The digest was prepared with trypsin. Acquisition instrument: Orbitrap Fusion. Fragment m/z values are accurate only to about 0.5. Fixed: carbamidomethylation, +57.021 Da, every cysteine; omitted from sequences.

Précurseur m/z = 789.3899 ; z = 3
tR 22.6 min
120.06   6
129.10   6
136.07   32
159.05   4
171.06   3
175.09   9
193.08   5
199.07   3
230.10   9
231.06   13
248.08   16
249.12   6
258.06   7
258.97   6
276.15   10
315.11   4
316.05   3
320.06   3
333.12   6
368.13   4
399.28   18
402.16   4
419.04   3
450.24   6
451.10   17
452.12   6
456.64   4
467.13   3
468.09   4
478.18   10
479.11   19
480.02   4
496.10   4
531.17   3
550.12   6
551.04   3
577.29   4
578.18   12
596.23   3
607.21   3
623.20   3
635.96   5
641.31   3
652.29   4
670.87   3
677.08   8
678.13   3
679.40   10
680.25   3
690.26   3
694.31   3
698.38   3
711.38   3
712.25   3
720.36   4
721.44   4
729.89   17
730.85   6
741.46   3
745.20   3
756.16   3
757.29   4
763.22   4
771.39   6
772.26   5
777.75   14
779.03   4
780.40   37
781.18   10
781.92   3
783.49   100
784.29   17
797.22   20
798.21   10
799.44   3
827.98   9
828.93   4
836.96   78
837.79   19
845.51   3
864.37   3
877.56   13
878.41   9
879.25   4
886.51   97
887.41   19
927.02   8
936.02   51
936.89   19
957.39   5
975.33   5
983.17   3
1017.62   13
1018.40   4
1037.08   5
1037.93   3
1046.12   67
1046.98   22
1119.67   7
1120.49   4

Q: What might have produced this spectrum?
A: QFGYVVLTTSGGIMDHEEARR - almost certain

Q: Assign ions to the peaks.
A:
* 783.49 = parent-H2O^3
* 886.51 = y16^2
* 836.96 = y15^2
* 1046.12 = y19^2
* 936.02 = y17^2
* 780.40 = y14^2
* 136.07 = immonium Y
* 797.22 = y6
* 479.11 = b4-NH3
* 399.28 = y6^2 or y10-H2O^3
* 729.89 = y13^2
* 248.08 = a2
* 877.56 = y16-H2O^2
* 1017.62 = y18^2
* 578.18 = b5-NH3
* 478.18 = b4-H2O
* 276.15 = b2
* 798.21 = y6 M+1
* 679.40 = y12^2
* 175.09 = y1
* 827.98 = y15-H2O^2
* 1119.67 = y20^2
* 333.12 = b3
* 120.06 = immonium F
* 635.96 = y11^2
* 480.02 = b4-NH3 M+1
* 402.16 = y3
* 496.10 = b4
* 315.11 = b3-H2O
* 531.17 = y4
* 694.31 = b6